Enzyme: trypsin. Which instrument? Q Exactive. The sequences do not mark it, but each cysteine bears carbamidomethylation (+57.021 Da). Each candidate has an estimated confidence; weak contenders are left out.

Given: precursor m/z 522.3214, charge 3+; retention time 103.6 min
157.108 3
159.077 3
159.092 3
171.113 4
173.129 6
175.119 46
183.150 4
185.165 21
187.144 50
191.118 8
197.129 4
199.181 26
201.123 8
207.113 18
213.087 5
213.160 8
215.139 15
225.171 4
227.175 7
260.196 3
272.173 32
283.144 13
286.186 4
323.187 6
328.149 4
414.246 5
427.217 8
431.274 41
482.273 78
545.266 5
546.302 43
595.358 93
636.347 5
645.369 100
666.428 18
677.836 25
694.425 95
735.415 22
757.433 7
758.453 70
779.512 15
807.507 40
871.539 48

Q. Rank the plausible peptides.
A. RLPDLVLIVDQKR, probability 0.99

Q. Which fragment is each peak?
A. 157.108 -> y1-H2O | 175.119 -> y1 | 185.165 -> int. LV-CO | 199.181 -> int. LI-CO | 213.087 -> int. PD | 213.160 -> int. LV | 227.175 -> int. LI | 286.186 -> y2-NH3 | 323.187 -> y5^2 | 414.246 -> y3-NH3 | 431.274 -> y3 | 482.273 -> b4 | 546.302 -> y4 | 595.358 -> b5 | 645.369 -> y5 | 666.428 -> a6 | 694.425 -> b6 | 758.453 -> y6 | 779.512 -> a7 | 807.507 -> b7 | 871.539 -> y7

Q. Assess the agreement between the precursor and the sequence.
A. Referenced to the computed m/z of 522.3226, the error is -2.4 ppm.

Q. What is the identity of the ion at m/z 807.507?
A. That peak, m/z 807.507, is b7: the first 7 residues (RLPDLVL), charge 1+.

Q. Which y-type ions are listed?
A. y1, y3, y4, y5, y6 and y7.